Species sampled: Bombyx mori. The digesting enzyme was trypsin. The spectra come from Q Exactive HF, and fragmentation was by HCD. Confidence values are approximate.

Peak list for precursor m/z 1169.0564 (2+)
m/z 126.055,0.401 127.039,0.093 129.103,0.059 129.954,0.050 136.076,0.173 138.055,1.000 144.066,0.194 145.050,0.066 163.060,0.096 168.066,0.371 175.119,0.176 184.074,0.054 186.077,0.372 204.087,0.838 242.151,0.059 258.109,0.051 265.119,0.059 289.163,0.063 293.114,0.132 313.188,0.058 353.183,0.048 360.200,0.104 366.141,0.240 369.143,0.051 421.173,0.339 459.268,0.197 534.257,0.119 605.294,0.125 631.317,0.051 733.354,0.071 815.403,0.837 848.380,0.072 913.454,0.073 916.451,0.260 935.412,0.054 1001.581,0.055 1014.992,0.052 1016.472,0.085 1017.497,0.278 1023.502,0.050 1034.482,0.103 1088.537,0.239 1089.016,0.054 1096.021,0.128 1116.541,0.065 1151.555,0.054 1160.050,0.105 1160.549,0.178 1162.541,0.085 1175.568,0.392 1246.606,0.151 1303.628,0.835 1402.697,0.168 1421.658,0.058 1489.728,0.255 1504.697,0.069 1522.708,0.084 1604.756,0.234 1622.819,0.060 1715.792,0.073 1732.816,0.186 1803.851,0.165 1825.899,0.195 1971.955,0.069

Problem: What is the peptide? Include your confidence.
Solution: YEQLAQDSVGASATTPSGDVANR, 99%

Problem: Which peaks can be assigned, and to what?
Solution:
ion	m/z
y1+	175.119
y2+	289.163
y3+	360.200
y4+	459.268
y6+	631.317
y8+	815.403
y9+	916.451
y10+	1017.497
y11+	1088.537
y12+	1175.568
y13+	1246.606
y14+	1303.628
y15+	1402.697
y16+	1489.728
y17+	1604.756
y18+	1732.816
y19+	1803.851
b2+	293.114
b3+	421.173
b4+	534.257
b5+	605.294
b6+	733.354
b7+	848.380
b8+	935.412
b9+	1034.482
b11+	1162.541
b14+	1421.658
b15+	1522.708
y18-NH3+	1715.792
b9-H2O+	1016.472
b15-H2O+	1504.697
a2+	265.119
precursor-H2O++	1160.050
precursor-NH3++	1160.549
int QL	242.151
int EQ	258.109
int QLA	313.188
Y immonium	136.076